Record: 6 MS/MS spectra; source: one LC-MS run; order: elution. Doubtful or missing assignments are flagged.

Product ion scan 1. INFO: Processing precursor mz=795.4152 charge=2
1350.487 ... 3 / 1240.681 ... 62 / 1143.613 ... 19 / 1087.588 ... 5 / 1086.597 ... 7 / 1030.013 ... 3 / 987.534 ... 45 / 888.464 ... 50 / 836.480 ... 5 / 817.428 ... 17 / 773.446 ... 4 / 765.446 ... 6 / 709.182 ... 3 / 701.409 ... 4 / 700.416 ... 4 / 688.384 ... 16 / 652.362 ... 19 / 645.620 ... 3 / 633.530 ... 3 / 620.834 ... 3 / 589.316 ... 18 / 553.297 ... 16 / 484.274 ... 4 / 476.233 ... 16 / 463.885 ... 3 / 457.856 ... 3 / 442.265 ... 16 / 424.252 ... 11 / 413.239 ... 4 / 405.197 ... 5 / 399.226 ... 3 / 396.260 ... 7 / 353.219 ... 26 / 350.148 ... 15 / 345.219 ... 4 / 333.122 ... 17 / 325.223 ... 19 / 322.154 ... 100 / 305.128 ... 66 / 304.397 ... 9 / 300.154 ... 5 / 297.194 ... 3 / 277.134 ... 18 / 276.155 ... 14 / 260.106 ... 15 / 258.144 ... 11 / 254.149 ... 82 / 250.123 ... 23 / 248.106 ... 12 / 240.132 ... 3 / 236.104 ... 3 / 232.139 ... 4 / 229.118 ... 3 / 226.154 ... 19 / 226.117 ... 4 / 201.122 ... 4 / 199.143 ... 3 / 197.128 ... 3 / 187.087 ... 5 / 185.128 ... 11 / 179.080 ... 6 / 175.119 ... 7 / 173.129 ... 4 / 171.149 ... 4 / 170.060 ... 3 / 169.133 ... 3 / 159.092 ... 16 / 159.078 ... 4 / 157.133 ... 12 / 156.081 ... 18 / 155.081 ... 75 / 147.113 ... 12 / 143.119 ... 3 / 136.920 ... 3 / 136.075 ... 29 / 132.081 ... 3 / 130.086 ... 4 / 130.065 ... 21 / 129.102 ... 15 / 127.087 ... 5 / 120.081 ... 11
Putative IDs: no peptide assigned

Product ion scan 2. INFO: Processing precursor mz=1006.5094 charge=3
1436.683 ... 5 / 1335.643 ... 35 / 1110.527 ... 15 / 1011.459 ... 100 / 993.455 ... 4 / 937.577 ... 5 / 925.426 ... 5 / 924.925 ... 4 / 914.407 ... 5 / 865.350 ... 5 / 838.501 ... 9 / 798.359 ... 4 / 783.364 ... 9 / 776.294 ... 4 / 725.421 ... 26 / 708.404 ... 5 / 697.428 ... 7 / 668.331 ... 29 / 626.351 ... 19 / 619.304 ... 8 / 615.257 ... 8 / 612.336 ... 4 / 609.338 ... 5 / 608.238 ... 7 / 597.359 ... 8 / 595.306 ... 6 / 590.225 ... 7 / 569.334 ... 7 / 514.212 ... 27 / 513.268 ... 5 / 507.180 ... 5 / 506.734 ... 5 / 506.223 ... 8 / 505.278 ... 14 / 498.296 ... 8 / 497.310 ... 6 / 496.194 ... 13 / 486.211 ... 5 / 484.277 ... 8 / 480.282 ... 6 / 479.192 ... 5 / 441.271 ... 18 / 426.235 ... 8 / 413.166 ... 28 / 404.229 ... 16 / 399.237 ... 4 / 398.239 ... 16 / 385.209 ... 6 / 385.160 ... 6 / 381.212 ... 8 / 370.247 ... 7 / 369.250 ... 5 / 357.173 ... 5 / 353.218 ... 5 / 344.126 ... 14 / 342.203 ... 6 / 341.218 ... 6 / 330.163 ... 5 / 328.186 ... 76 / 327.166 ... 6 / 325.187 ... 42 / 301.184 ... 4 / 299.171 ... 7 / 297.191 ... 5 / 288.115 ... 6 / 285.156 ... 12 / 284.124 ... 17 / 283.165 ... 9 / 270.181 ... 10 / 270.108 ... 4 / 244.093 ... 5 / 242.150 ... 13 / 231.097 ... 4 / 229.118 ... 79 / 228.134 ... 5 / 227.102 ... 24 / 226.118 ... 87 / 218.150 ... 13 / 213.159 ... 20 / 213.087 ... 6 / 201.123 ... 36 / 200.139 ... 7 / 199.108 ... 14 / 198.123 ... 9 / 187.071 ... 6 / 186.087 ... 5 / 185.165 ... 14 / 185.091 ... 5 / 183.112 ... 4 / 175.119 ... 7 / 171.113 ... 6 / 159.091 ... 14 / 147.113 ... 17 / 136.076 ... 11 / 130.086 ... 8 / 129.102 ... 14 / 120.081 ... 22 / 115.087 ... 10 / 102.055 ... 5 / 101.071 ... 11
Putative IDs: {"DLVLQGVIVETPEGETPQVPMDYTWAK at M+2": "confident"}
PTMs: none; Order not fixed by the main ion series: D1-L2, E10-T11, P12-E15, P17-Q18, D22-Y23
Assigned peaks: imm Q 101.071, imm E 102.055, y1-H2O 129.102, y1-NH3 130.086, imm Y 136.076, y1 147.113, imm W 159.091, internal TP-CO 171.113, internal LV-CO 185.165, internal QG 186.087, internal EG 187.071, internal PQ-CO 198.123, internal TP 199.108, y2-H2O 200.139, a2 201.123, internal ET-H2O 213.087, internal LV 213.159, y2 218.150, internal PQ 226.118, internal PE 227.102, internal QV 228.134, b2 229.118, internal ET 231.097, internal LQ 242.150, internal GVI 270.181, internal PEG 284.124, internal QGV 285.156, internal LQG 299.171, internal PQV 325.187, internal TPQ 327.166, b3 328.186, internal VET 330.163, internal VLQ 341.218, internal IVE 342.203, internal PMD 344.126, internal GVIV 369.250, internal VLQG 398.239, y3 404.229, internal PEGE 413.166, internal TPQV 426.235, b4 441.271, y4 505.278, internal PEGET 514.212, b5 569.334, internal PMDYT 608.238, b6 626.351, a7 697.428, b7 725.421, y6 783.364, b8 838.501, y7 914.407, y16++ 924.925, y16++ isotope 925.426, b9 937.577, y8-H2O 993.455, y8 1011.459, y9 1110.527, y11 1335.643, y12 1436.683

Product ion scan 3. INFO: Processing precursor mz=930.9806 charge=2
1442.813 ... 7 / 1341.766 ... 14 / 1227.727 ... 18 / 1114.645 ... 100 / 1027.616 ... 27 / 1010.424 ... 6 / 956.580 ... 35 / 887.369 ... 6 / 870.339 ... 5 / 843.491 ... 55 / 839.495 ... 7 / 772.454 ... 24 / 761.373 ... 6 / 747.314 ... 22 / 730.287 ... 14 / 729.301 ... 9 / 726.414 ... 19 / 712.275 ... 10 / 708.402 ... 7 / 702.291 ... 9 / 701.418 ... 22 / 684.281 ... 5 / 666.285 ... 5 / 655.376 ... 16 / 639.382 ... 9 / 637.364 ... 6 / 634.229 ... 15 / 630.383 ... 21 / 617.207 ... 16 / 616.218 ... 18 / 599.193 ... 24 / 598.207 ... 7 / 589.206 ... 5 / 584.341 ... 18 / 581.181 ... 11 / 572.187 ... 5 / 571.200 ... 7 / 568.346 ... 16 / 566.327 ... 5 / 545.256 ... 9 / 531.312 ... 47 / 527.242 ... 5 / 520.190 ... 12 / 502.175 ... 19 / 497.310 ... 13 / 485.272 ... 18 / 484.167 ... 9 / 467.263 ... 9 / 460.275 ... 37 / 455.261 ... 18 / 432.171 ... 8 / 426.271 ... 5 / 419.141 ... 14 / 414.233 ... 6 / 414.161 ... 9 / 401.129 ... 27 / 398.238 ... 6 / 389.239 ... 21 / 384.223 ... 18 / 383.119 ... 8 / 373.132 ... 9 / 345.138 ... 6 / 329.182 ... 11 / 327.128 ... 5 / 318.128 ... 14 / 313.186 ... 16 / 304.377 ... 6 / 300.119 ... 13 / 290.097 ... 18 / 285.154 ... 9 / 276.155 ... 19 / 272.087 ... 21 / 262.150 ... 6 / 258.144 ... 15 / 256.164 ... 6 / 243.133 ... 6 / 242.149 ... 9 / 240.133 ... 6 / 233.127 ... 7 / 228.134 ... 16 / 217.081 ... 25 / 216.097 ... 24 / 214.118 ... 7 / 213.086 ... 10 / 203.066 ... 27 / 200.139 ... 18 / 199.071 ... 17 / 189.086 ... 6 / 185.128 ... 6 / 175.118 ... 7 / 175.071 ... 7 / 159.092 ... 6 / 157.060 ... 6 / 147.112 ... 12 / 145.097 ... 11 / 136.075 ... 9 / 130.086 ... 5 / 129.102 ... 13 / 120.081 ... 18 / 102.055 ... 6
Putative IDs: not identified

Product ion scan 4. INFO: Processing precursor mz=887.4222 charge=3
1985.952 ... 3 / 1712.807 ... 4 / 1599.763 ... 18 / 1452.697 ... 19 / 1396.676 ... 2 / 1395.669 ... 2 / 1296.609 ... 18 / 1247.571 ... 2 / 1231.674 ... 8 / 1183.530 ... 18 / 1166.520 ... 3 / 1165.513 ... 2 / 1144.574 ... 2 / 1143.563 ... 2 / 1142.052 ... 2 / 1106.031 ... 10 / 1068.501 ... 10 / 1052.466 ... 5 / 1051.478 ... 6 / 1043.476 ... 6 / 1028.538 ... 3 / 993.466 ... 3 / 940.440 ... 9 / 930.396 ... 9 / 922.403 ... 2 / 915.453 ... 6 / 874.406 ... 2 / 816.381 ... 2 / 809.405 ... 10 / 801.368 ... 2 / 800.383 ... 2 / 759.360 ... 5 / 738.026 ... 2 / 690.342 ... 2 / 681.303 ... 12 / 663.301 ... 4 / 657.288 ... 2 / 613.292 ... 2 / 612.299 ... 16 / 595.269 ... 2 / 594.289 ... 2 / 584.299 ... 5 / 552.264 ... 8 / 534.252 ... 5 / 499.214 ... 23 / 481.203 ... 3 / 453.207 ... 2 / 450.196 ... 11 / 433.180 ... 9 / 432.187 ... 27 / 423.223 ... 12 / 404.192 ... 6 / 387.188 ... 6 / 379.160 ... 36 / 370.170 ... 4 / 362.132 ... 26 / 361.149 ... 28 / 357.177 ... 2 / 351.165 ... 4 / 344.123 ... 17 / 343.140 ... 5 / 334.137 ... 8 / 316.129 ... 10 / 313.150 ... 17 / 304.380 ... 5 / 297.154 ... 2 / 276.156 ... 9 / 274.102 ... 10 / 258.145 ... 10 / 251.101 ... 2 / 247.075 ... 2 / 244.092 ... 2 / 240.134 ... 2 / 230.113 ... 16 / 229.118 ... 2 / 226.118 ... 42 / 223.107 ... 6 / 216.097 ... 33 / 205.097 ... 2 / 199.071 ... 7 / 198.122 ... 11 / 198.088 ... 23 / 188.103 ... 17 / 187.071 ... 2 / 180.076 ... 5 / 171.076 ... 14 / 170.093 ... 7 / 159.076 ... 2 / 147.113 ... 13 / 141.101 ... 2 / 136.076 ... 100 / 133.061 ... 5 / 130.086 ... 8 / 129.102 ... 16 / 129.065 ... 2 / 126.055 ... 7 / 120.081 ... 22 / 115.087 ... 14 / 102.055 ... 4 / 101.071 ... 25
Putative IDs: {"QSYAPQSGEIFGVLDQMKEEFQ[Deamidated]K": "confident"}
PTMs: deamidation on Q22; Mass error: -1.1 ppm; Order not fixed by the main ion series: Q1-S2, P5-Q6, S7-I10
Assigned peaks: a1 101.071, imm E 102.055, imm F 120.081, y1-H2O 129.102, y1-NH3 130.086, imm Y 136.076, y1 147.113, internal GE-CO 159.076, internal GE 187.071, a2 188.103, b2-H2O 198.088, internal PQ-CO 198.122, b2-NH3 199.071, internal FG 205.097, b2 216.097, internal SY-CO 223.107, internal PQ 226.118, internal LD 229.118, internal DQ 244.092, internal SY 251.101, y2-H2O 258.145, internal SGE 274.102, y2 276.156, internal APQ 297.154, internal PQS 313.150, a3 351.165, internal LDQ 357.177, b3-H2O 361.149, b3-NH3 362.132, internal PQSG 370.170, b3 379.160, internal KEE 387.188, y3 423.223, b4-H2O 432.187, b4 450.196, internal PQSGE 499.214, y4-H2O 534.252, y4 552.264, internal PQSGEI 612.299, b6-H2O 657.288, y5-H2O 663.301, y5 681.303, y13++ 800.383, y6 809.405, b9-H2O 930.396, y7 940.440, y17++ 993.466, b10-H2O 1043.476, y8-NH3 1051.478, y8 1068.501, y19++ 1106.031, y9-H2O 1165.513, y9 1183.530, b12-H2O 1247.571, y10 1296.609, y11 1395.669, y11 isotope 1396.676, y12 1452.697, y13 1599.763, y17 1985.952

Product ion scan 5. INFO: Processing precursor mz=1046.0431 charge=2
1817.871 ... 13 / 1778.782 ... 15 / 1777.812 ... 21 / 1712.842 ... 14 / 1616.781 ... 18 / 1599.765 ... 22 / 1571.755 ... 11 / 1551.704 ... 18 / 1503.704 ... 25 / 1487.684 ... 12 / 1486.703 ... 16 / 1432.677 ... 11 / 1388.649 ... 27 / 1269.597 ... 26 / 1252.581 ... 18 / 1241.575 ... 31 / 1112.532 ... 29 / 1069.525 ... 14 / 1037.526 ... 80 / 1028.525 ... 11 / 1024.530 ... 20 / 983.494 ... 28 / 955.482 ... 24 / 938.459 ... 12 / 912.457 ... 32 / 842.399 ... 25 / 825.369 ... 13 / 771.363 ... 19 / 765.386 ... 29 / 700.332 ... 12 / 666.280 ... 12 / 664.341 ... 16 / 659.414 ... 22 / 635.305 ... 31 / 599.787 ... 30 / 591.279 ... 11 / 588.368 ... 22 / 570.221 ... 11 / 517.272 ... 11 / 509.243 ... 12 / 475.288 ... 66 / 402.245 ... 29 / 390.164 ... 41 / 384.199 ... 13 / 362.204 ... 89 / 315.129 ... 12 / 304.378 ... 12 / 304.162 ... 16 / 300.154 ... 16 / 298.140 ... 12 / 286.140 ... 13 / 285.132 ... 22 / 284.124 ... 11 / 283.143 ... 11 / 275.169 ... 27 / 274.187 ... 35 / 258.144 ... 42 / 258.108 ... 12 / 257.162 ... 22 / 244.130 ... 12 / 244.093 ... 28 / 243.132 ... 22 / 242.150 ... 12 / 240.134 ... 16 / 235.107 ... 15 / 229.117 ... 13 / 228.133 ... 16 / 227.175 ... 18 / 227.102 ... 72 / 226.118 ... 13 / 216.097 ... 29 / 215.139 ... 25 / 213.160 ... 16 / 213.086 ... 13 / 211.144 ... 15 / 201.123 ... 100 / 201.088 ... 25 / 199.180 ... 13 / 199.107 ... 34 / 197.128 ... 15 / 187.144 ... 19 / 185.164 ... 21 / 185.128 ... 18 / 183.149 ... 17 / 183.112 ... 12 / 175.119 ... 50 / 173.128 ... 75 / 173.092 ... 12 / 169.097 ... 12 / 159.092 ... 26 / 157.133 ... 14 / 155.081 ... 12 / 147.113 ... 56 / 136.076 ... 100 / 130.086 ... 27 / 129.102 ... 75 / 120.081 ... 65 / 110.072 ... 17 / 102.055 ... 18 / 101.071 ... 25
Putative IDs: no confident match

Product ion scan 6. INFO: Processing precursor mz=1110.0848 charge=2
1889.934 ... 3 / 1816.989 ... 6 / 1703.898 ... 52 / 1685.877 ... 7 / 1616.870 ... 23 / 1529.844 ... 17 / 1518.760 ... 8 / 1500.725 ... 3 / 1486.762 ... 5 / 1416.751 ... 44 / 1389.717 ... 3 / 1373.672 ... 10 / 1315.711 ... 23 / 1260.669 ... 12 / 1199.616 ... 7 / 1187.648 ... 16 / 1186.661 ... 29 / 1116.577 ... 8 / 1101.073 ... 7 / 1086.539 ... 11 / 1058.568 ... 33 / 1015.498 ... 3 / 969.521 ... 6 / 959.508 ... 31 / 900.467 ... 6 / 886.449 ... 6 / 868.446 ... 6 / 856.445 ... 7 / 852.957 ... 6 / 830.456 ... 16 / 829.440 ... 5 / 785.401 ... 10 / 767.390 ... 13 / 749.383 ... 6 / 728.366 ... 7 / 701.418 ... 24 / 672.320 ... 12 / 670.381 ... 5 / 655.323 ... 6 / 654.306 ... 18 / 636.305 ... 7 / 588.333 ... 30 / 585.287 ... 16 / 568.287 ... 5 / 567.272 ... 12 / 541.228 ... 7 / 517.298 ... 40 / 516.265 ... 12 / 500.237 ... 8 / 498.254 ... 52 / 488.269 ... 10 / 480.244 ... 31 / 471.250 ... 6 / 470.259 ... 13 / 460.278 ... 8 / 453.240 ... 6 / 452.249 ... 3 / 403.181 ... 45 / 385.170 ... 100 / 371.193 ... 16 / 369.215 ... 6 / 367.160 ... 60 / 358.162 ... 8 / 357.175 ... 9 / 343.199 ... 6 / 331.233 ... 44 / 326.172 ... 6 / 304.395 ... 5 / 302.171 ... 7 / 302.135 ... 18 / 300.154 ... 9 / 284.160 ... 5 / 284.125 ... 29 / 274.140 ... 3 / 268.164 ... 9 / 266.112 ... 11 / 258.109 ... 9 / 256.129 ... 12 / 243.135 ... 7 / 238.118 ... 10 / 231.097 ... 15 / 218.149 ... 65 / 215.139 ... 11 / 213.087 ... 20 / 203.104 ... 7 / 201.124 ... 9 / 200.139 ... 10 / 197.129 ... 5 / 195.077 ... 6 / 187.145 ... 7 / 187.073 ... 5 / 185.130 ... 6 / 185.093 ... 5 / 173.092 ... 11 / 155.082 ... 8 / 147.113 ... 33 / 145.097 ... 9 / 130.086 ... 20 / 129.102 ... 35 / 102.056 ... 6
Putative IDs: {"EIASISSLTEKTEELAGQ[Deamidated]IAK": "confident"}
PTMs: deamidation on Q18; Mass error: -1.3 ppm; Order not fixed by the main ion series: E1-I2, A3-T12
Assigned peaks: a1 102.056, y1-H2O 129.102, y1-NH3 130.086, y1 147.113, y2-H2O 200.139, y2-NH3 201.124, a2 215.139, y2 218.149, b2 243.135, internal AGQ[Deamidated] 258.109, internal SLT-H2O 284.160, internal GQ[Deamidated]I 300.154, internal SLT 302.171, y3 331.233, internal ELAG 371.193, y4 460.278, y5 517.298, y6 588.333, y7 701.418, y8 830.456, y9 959.508, p-H2O++ 1101.073, b12 1260.669, b13 1389.717, b14-H2O 1500.725, b14 1518.760, b16-NH3 1685.877

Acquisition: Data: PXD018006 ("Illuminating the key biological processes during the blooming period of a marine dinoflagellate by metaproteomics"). In terms of species, the sample is from Prorocentrum donghaiense. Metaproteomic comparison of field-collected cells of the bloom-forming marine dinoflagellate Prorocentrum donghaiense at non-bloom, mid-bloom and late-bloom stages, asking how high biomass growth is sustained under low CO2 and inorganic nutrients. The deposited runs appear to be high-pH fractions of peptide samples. Sample details: material: cells (field phytoplankton); setting: coastal sea, dinoflagellate bloom area; extract: tryptic peptides, high-pH reversed-phase fraction. Enzyme: trypsin. Fragmentation was carried out by HCD, with Q Exactive HF as the instrument.